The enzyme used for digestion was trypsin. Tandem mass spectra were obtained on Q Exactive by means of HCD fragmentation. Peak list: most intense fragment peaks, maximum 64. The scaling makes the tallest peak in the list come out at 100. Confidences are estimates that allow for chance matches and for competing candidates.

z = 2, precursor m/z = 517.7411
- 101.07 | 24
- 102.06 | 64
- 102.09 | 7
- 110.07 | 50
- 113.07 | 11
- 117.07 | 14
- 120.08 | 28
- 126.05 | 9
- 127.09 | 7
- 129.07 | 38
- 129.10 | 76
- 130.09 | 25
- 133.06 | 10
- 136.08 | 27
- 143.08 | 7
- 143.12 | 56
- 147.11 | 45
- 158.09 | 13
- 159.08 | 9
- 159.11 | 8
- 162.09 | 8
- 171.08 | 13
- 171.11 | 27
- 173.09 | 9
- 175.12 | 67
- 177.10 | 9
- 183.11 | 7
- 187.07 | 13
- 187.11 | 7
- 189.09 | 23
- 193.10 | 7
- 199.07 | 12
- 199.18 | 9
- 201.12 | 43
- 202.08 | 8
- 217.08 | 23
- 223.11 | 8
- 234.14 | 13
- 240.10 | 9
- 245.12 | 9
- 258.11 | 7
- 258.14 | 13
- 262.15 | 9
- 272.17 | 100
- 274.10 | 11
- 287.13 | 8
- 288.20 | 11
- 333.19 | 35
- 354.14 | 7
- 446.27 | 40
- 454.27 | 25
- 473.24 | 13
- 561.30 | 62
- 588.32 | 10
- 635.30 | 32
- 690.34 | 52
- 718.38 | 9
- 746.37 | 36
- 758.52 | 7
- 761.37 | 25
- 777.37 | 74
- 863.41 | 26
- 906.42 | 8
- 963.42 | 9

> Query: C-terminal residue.
Arginine, written R.

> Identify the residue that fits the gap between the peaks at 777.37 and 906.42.
The spacing of 129.05 matches glutamate (E), whose residue mass is 129.04.

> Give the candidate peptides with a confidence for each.
AGESEDLASR (near certain, 99%)

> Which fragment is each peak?
a(2) (101.07); E immonium (102.06); b(2) (129.07); y(1)-NH3 (158.09); y(1) (175.12); b(3)-H2O (240.10); y(2)-NH3 (245.12); b(3) (258.11); y(2) (262.15); GES internal (274.10); y(3) (333.19); y(4) (446.27); y(5) (561.30); y(6) (690.34); y(7) (777.37); y(8) (906.42)

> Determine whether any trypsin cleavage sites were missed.
None present.